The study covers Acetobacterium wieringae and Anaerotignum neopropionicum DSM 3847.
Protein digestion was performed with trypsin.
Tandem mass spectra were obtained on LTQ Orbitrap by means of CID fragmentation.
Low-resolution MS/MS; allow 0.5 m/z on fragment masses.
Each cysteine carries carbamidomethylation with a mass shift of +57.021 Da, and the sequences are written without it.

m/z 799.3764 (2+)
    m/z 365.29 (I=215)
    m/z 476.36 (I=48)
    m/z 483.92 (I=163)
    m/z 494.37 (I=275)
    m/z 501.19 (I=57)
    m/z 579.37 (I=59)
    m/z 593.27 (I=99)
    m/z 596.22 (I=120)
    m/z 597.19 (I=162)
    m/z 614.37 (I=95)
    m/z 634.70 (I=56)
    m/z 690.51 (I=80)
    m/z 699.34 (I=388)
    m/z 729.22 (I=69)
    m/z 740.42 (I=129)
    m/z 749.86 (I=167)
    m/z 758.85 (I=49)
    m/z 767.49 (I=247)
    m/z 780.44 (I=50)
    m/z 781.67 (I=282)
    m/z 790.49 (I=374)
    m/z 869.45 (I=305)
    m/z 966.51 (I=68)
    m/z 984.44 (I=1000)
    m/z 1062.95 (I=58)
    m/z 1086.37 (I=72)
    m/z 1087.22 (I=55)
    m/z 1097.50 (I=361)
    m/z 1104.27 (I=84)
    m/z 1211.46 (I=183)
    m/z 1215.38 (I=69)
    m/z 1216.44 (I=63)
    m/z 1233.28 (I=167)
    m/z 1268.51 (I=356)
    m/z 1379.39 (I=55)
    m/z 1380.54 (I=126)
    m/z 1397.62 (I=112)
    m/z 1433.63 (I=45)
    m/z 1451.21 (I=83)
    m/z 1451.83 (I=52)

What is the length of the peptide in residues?
Number of residues: 14.

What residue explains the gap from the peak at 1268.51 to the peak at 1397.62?
gap=129.11; residue=glutamate (E); residue mass=129.04

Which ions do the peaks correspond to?
984.44 y8 | 699.34 y12^2 | 790.49 parent-H2O^2 | 1097.50 y9 | 1268.51 y11 | 869.45 y7 | 494.37 y4 | 365.29 y3 | 1211.46 y10 | 1233.28 b11 | 749.86 y13^2 | 483.92 y8-H2O^2 or b5-NH3 | 597.19 b6-NH3 | 740.42 y6 | 1380.54 b12 | 596.22 b6-H2O | 1397.62 y12 | 593.27 y5 | 614.37 b6 | 1104.27 b10 | 690.51 y12-H2O^2 | 1086.37 b10-H2O | 729.22 b7 | 1215.38 b11-H2O | 966.51 y8-H2O | 501.19 b5 | 634.70 y11^2 | 1087.22 b10-H2O M+1 | 1451.83 b13 | 476.36 y4-H2O | 1433.63 b13-H2O

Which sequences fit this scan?
VTEGNLDEM[Oxidation]VEFAK
Posterior probability: 0.99

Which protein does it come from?
Hydroxyethylthiazole kinase (thiM, A0A136WI48, Anaerotignum neopropionicum), residues 144 to 157.

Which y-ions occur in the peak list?
y3, y4, y5, y6, y7, y8, y9, y10, y11, y12 and y13.

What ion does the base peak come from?
The peak at m/z 984.44 comes from y8, that is, the last 8 residues (DEMVEFAK), charge 1+.